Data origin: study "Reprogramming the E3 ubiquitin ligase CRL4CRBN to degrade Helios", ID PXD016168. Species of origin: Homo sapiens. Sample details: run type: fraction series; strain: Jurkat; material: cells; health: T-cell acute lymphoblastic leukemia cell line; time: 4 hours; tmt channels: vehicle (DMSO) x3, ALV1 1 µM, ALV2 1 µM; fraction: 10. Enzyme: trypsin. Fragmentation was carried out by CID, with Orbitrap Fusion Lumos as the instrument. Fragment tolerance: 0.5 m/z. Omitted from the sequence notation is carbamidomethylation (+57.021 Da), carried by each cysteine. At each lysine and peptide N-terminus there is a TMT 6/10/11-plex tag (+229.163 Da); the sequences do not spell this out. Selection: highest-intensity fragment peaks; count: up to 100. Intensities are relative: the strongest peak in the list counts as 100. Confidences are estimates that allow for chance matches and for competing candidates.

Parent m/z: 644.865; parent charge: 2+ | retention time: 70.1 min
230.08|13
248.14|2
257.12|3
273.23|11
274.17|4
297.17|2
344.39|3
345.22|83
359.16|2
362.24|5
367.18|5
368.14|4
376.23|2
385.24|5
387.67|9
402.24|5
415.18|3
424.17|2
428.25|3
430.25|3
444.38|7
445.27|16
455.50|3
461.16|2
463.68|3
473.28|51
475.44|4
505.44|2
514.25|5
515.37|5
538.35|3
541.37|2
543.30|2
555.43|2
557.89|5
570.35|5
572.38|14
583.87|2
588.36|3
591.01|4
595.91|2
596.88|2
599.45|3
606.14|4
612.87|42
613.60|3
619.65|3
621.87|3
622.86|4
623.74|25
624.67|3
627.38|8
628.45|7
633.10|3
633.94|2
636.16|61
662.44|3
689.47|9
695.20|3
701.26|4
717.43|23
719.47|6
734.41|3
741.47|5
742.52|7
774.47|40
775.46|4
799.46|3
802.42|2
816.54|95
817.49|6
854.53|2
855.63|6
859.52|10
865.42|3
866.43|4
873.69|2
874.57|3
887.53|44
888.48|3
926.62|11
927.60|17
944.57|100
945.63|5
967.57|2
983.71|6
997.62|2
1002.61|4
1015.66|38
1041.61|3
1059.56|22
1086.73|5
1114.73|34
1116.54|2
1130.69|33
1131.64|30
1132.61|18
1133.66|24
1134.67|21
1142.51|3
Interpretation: DQPFGIQVR - secure
Molecular formula: C55[13C]4H94N15[15N]O16
Theoretical neutral mass: 1287.7138 Da
Bonds covered: 8 of 8
Order not fixed by the main ion series: none
Fragment ions:
y8: 944.57
y7: 816.54
b1: 345.22
p-H2O(2+): 636.16
b2: 473.28
b6: 887.53
b5: 774.47
b7: 1015.66
b8: 1114.73
b4: 717.43
y8-NH3: 927.60
a2: 445.27
y5: 572.38
a6: 859.52
a4: 689.47
y6: 719.47
y7 isotope: 817.49
y8 isotope: 945.63
y3-NH3: 385.24
y3: 402.24
b3: 570.35
b5 isotope: 775.46
y7-NH3: 799.46
b6 isotope: 888.48
b7-H2O: 997.62